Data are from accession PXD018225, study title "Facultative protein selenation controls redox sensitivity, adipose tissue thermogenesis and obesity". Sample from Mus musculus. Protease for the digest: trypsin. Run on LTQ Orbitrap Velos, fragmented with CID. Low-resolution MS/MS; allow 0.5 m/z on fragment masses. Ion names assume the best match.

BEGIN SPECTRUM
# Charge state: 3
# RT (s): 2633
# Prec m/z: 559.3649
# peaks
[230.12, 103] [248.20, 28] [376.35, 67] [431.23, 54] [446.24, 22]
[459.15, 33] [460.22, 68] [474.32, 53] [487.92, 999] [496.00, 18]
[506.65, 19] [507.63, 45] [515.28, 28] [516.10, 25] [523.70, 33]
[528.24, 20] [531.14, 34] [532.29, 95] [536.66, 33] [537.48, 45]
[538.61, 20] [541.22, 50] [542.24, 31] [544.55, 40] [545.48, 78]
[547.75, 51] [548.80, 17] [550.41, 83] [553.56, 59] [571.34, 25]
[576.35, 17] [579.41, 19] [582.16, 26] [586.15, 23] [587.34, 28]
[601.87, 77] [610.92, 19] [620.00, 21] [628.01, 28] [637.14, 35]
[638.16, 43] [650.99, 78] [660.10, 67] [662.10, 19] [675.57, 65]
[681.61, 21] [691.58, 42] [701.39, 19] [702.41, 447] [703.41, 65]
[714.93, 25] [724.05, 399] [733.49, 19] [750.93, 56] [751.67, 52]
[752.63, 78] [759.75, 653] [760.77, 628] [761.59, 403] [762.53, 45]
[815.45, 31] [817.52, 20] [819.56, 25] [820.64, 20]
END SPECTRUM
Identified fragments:
y1+ +K(tmt)	376.35
y4++ +IQK(tmt)	487.92
b2+ +(tmt)-PF	474.32
b3+ +L	587.34
b4+ +D	702.41
b5+ +I	815.45
b4+ 13C	703.41
ID: (tmt)-PFLDIQK(tmt)K(tmt)
Reliability: very strong, 99%
Formula: C71[13C]12H137N14[15N]3O18
Intensity explained: 29%
Bonds covered: 5 of 7
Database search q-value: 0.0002
From protein: NADH dehydrogenase [ubiquinone] iron-sulfur protein 5 (Ndufs5, Q99LY9)
Observed mass: 1675.073 Da
Order not fixed by the main ion series: P1-F2, Q6-K7